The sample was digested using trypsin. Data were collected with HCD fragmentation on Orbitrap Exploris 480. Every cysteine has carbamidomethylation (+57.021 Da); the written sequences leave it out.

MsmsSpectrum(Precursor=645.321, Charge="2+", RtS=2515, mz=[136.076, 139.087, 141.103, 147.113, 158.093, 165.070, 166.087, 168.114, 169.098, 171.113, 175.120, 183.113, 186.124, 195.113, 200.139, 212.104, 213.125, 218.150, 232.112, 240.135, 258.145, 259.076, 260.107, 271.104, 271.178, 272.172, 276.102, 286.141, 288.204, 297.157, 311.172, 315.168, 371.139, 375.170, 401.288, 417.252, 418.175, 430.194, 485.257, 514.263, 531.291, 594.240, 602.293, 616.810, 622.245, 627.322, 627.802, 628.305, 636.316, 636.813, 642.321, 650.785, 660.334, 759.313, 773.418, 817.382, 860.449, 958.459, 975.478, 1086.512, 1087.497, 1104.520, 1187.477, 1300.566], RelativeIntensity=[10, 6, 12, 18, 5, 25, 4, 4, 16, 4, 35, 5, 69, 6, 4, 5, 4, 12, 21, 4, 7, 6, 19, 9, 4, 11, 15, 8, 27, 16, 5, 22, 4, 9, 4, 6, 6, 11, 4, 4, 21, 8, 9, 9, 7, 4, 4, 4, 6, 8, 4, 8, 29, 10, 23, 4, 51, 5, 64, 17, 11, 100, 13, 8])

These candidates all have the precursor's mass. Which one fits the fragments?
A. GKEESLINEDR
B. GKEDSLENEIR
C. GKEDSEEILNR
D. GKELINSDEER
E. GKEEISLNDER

Chosen: B (GKEDSLENEIR). b and y ions with a match: 6 for A, 12 for B, 9 for C, 6 for D and 6 for E.

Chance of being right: 99%
Peak identities: 158.093 y1-NH3, 168.114 b2-H2O, 169.098 b2-NH3, 175.120 y1, 186.124 b2, 240.135 internal-KE-H2O, 258.145 internal-KE, 271.178 y2-NH3, 288.204 y2, 297.157 b3-H2O, 315.168 b3, 430.194 b4, 514.263 y4-NH3, 531.291 y4, 616.810 y10++, 636.316 precursor-H2O++, 636.813 precursor-NH3++, 642.321 y5-H2O, 660.334 y5, 773.418 y6, 860.449 y7, 958.459 y8-NH3, 975.478 y8, 1086.512 y9-H2O, 1087.497 y9-NH3, 1104.520 y9